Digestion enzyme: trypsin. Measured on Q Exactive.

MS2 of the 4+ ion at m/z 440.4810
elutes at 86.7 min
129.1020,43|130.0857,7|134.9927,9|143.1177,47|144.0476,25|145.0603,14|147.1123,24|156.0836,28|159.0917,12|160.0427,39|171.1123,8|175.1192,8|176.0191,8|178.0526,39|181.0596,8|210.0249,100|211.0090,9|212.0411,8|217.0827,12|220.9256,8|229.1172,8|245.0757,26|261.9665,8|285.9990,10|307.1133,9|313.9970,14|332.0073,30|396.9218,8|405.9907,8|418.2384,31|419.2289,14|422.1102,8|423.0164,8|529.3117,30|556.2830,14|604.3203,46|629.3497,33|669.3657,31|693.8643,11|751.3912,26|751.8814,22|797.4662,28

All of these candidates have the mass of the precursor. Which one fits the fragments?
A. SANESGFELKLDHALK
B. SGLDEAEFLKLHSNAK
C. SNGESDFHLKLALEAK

Pick B, SGLDEAEFLKLHSNAK.

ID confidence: 99%
Fragment matches: y1-H2O at 129.1020; y1-NH3 at 130.0857; b2 at 145.0603; y1 at 147.1123; y4 at 419.2289; y9^2 at 529.3117; y5 at 556.2830; y11^2 at 629.3497; y6 at 669.3657; y12^2 at 693.8643; y13^2 at 751.3912; y7 at 797.4662